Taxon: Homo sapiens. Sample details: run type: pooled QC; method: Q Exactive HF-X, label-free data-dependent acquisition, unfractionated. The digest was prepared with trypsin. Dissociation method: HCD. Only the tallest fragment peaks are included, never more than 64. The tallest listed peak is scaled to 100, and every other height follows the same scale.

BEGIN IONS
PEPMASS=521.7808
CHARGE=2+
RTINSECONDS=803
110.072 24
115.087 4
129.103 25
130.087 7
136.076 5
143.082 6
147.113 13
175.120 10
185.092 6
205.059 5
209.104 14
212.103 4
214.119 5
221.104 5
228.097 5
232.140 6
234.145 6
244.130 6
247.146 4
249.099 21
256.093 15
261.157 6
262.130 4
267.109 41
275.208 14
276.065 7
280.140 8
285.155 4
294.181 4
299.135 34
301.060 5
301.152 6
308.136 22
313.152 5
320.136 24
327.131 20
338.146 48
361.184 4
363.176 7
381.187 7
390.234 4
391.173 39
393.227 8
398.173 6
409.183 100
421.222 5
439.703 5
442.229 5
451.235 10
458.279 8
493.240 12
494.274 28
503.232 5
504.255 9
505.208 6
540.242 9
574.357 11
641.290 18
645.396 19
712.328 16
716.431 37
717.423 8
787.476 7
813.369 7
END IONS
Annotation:
175.120  y1 +R
574.357  y4 +RSR
645.396  y5 +A
716.431  y6 +A
327.131  b4
398.173  b5 +A
313.152  b7²⁺ +AR
712.328  b8 +S
299.135  a4
Rank 1: GGDPAARSRR 60% or GGPDAARSRR 30%
Precursor neutral mass: 1041.547 Da